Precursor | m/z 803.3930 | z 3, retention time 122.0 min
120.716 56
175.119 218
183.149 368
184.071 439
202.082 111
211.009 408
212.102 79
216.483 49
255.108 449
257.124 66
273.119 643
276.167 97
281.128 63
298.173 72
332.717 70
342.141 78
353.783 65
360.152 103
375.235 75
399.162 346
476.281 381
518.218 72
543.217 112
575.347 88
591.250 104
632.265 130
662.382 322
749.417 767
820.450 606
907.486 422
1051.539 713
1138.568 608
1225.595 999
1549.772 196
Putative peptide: [+43.0058]-ASASGSGAQVGGPISSGSSASSVTVTR
Confidence: fairly confident, 90%
Monoisotopic mass: 2407.1575 Da
Error: -0.1 ppm
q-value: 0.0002
Protein: Prelamin-A/C (LMNA, P02545)
Protein positions: 598-624
Residues the ladder does not order: A1-S2, G5-A8, Q9-V10, G11-I14, G17-S18
Peak assignments: y1+ at 175.119; b2-H2O+ at 184.071; b2+ at 202.082; int(GGP) at 212.102; b3-H2O+ at 255.108; int(GAQ) at 257.124; b3+ at 273.119; y2+ at 276.167; b4-H2O+ at 342.141; b4+ at 360.152; y3+ at 375.235; b5-H2O+ at 399.162; y4+ at 476.281; b7-H2O+ at 543.217; y5+ at 575.347; b8+ at 632.265; y6+ at 662.382; y7+ at 749.417; y8+ at 820.450; y9+ at 907.486; y11+ at 1051.539; y12+ at 1138.568; y13+ at 1225.595; y17+ at 1549.772

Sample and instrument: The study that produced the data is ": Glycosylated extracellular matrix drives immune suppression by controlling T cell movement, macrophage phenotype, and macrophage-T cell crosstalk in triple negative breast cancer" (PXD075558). The material is from Homo sapiens. Digestion protease: trypsin. The data come from Q Exactive.